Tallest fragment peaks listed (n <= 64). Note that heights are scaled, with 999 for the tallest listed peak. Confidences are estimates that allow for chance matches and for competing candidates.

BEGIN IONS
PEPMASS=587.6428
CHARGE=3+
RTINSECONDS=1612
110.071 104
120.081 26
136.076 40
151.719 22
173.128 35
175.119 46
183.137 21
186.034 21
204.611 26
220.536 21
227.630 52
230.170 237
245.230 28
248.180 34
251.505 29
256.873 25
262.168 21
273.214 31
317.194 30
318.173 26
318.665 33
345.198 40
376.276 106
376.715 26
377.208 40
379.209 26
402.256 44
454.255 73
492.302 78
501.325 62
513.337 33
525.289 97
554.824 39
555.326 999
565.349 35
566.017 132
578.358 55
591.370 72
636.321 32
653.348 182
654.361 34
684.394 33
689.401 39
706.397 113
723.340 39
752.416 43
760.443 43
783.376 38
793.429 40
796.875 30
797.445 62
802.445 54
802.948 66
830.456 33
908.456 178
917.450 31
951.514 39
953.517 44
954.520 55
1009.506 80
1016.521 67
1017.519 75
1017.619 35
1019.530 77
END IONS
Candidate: [TMT6plex]-YVVDSDTVQAHAAR - 99%
Chemical formula: C73[13C]4H122N21[15N]O25
Bond coverage: 11 of 13
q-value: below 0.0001
Source protein: PDZ domain-containing protein (SYNPO2, A0ABI7XM53)
Taxon: Felis catus
Measured neutral mass: 1759.907 Da
Peaks accounted for:
y1	175.119
y3	317.194
y4	454.255
y4²⁺	227.630
y5	525.289
y6	653.348
y7	752.416
y7²⁺	376.715
b2	492.302
b3	591.370
b4	706.397
b5	793.429
b6	908.456
b7	1009.506
y6-NH3	636.321
y6-NH3²⁺	318.665
imm H	110.071
imm Y	136.076
whole tag	230.170

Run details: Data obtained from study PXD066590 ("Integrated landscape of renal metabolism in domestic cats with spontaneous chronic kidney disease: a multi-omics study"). In terms of species, the sample is from Felis catus. Protein digestion was performed with trypsin. Spectra were acquired on Orbitrap Fusion Lumos.